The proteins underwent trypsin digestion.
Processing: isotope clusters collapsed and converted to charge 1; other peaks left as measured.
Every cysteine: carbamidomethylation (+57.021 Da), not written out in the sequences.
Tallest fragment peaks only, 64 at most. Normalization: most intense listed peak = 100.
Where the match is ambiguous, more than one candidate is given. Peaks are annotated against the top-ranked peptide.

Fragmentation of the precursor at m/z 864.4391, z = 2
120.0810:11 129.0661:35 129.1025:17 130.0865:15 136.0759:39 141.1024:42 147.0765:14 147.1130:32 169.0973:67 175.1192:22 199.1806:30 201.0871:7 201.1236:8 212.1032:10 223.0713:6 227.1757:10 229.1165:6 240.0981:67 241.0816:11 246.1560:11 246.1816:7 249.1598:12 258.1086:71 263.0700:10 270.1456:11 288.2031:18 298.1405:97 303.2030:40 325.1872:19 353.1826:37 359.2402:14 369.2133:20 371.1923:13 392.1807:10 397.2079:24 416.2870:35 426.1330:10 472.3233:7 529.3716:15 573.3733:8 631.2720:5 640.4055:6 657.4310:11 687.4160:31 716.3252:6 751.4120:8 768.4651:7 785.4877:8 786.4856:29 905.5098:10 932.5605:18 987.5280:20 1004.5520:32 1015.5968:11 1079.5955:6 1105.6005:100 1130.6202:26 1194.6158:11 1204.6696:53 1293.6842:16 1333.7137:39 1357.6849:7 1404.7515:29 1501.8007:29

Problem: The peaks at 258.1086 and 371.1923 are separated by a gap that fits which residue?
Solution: Delta = 113.0837; match: leucine or isoleucine (L/I) (residue mass 113.0841).

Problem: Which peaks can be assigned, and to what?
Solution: F immonium (120.08), y1-H2O (129.10), y1-NH3 (130.09), Y immonium (136.08), y1 (147.11), b2-H2O (240.10), b2-NH3 (241.08), y2 (246.18), b2 (258.11), y3 (303.20), b3-H2O (353.18), b3 (371.19), int. LYD (392.18), y4 (416.29), int. YDM[Oxidation] (426.13), y5 (529.37), b5-H2O (631.27), y6-NH3 (640.41), y6 (657.43), y7-NH3 (768.47), y7 (785.49), y8 (932.56), y9-CH4SO (1015.60), y9 (1079.60), y10-CH4SO (1130.62), y10 (1194.62), y11-CH4SO (1293.68), y11 (1357.68)

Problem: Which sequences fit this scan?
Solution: EQLYDM[Oxidation]FQQILGVK
Conf.: 0.99